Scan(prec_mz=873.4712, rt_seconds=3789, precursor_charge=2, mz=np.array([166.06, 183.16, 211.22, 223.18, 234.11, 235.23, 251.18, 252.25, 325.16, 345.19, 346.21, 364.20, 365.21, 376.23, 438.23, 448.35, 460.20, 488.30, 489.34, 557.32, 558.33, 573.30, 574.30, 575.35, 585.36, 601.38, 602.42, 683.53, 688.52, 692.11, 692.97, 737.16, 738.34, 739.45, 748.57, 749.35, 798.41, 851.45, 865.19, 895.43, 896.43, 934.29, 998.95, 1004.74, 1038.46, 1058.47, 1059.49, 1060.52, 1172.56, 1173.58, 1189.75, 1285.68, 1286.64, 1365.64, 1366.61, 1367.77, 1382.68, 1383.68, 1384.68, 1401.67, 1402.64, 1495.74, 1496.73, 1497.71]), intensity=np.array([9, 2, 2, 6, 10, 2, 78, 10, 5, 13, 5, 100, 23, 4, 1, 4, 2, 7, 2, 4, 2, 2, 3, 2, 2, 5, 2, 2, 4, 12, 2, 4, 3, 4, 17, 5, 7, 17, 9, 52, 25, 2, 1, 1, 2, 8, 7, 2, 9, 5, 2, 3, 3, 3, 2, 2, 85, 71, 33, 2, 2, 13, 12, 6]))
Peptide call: IHLPLNYPPGSPDLGR (99%)
Modifications: none; Chemical formula: C80H124N22O22; Calculated mass: 1744.9261 Da; Error: +1.0 ppm; Bond coverage: 10 of 15; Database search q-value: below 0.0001; Species: Mus musculus; Observed mass: 1744.928 Da
Annotation:
| m/z | ion |
|---|---|
| 223.18 | a2 |
| 234.11 | b2-NH3 |
| 251.18 | b2 |
| 345.19 | y3 |
| 364.20 | b3 |
| 365.21 | b3 isotope |
| 448.35 | y9^2+ |
| 460.20 | y4 |
| 557.32 | y5 |
| 558.33 | y5 isotope |
| 574.30 | b5 |
| 688.52 | b6 |
| 692.11 | y13^2+ |
| 739.45 | y14-H2O^2+ |
| 748.57 | y14^2+ |
| 798.41 | y8 |
| 851.45 | b7 |
| 865.19 | prec-NH3^2+ |
| 895.43 | y9 |
| 896.43 | y9 isotope |
| 1058.47 | y10 |
| 1059.49 | y10 isotope |
| 1172.56 | y11 |
| 1173.58 | y11 isotope |
| 1285.68 | y12 |
| 1286.64 | b12 |
| 1365.64 | y13-NH3 |
| 1366.61 | y13-NH3 isotope |
| 1382.68 | y13 |
| 1383.68 | y13 isotope |
| 1401.67 | b13 |
| 1402.64 | b13 isotope |
| 1495.74 | y14 |

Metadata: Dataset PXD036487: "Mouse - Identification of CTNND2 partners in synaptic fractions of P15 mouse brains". The specimen is from Mus musculus. Sample details: strain: Swiss; material: brain synaptic membrane fraction; time: postnatal day 15. The proteins had been digested by trypsin. Which instrument and fragmentation? Orbitrap Fusion and HCD. Fragment masses are of low resolution, good to about 0.5 m/z.